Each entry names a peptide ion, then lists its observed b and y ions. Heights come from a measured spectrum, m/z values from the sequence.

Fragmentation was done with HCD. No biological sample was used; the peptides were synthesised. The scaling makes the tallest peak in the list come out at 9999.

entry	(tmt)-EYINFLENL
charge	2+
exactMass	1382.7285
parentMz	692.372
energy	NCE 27
ProductMz RelativeIntensity Annotation
132.102 500 y1
246.145 3798 y2
359.213 200 b1
488.271 300 y4
522.276 600 b2
635.360 1700 b3
749.403 6401 b4
896.472 9999 b5
1009.556 4499 b6
1138.598 4899 b7
1252.641 400 b8
//

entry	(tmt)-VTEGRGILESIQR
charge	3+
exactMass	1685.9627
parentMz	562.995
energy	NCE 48
ProductMz RelativeIntensity Annotation
175.119 9999 y1
303.178 1200 y2
329.239 3798 b1
386.729 1300 b5++
415.240 1100 b6++
416.262 600 y3
430.286 2600 b2
471.782 1400 b7++
503.294 4199 y4
528.324 1700 b8++
559.329 2600 b3
564.828 1300 y10++
592.845 3200 b9++
616.350 1300 b4
629.349 200 y11++
632.336 2600 y5
636.361 1400 b10++
679.873 200 y12++
745.420 2900 y6
858.504 500 y7
915.526 1700 y8
1184.684 200 b9
//

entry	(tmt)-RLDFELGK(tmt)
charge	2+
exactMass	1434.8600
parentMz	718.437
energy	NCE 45
ProductMz RelativeIntensity Annotation
376.276 8500 y1
386.271 6899 b1
433.297 4199 y2
499.355 2099 b2
546.381 3200 y3
614.382 9999 b3
675.424 1200 y4
761.451 800 b4
822.492 2600 y5
890.493 2400 b5
937.519 900 y6
1050.603 1000 y7
//

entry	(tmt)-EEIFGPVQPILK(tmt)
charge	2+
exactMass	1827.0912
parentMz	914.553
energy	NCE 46
ProductMz RelativeIntensity Annotation
359.213 4099 b1
376.276 2500 y1
488.255 9999 b2
489.360 1700 y2
601.339 3300 b3
602.444 300 y3
699.497 1500 y4
748.408 1700 b4
805.429 2600 b5
902.482 300 b6
1001.551 300 b7
1129.609 100 b8
//

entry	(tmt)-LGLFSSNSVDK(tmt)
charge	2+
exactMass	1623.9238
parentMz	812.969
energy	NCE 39
ProductMz RelativeIntensity Annotation
343.254 3401 b1
376.276 9999 y1
400.276 4399 b2
491.303 2400 y2
513.360 4299 b3
590.371 900 y3
660.428 2199 b4
677.403 1200 y4
747.460 1000 b5
791.446 800 y5
834.492 500 b6
878.478 1000 y6
948.535 900 b7
965.510 1500 y7
1035.567 900 b8
1112.578 1200 y8
1134.636 400 b9
1225.663 200 y9
1249.663 1700 b10
1282.684 1200 y10
//

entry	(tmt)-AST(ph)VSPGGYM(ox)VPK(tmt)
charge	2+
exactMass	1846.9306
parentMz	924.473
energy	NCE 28
ProductMz RelativeIntensity Annotation
301.207 1000 b1
376.276 1200 y1
388.239 900 b2
473.328 9999 y2
547.299 500 y8++
569.253 800 b3
572.397 900 y3
719.432 500 y4
755.354 1700 b5
996.539 600 y7
1093.591 3401 y8
1180.623 2099 y9
1279.692 1400 y10
1375.617 600 b11
//

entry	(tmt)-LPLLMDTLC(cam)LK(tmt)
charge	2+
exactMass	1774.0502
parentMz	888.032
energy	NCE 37
ProductMz RelativeIntensity Annotation
343.254 9999 b1
376.276 3100 y1
440.307 700 b2
489.360 1800 y2
553.391 1700 b3
649.390 3200 y3
666.475 1700 b4
716.909 300 y10++
762.474 1300 y4
797.516 600 b5
863.522 3000 y5
912.543 1500 b6
978.549 1899 y6
1013.590 600 b7
1109.590 2099 y7
1126.674 400 b8
1222.674 1200 y8
1286.705 400 b9
1335.758 300 y9
1399.789 200 b10
1432.811 4599 y10
//

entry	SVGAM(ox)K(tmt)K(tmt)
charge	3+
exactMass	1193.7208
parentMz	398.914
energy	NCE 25
ProductMz RelativeIntensity Annotation
187.108 1100 b2
244.129 300 b3
367.270 1000 y2++
376.276 900 y1
440.788 1700 y3++
476.307 600 y4++
504.817 9999 y5++
//

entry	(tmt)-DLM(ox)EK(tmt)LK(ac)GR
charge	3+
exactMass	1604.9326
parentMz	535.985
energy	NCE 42
ProductMz RelativeIntensity Annotation
175.119 3501 y1
232.140 1200 y2
345.197 5200 b1
402.246 1000 y3
436.798 2199 y5++
458.281 1800 b2
501.319 1800 y6++
515.330 9999 y4
546.312 700 b5++
602.854 400 b6++
605.317 100 b3
631.379 200 y8++
687.907 200 b7++
716.418 300 b8++
1001.630 200 y6
//

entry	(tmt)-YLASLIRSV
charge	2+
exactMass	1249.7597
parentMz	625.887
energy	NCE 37
ProductMz RelativeIntensity Annotation
118.086 800 y1
205.118 4199 y2
361.219 1700 y3
393.234 9999 b1
474.303 900 y4
506.318 4699 b2
523.832 9398 b7++
567.348 2900 b8++
577.355 4499 b3
587.388 900 y5
664.387 8798 b4
674.420 1999 y6
745.457 3798 y7
777.471 8197 b5
858.541 4699 y8
890.555 2300 b6
//

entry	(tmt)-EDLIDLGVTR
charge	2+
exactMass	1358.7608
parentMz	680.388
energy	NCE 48
ProductMz RelativeIntensity Annotation
175.119 4899 y1
276.167 800 y2
359.213 2099 b1
375.235 300 y3
432.257 900 y4
474.240 9999 b2
545.341 8300 y5
587.324 4399 b3
660.367 600 y6
700.408 1200 b4
773.452 200 y7
815.435 6401 b5
886.536 1400 y8
928.519 600 b6
985.540 1000 b7
1001.563 300 y9
//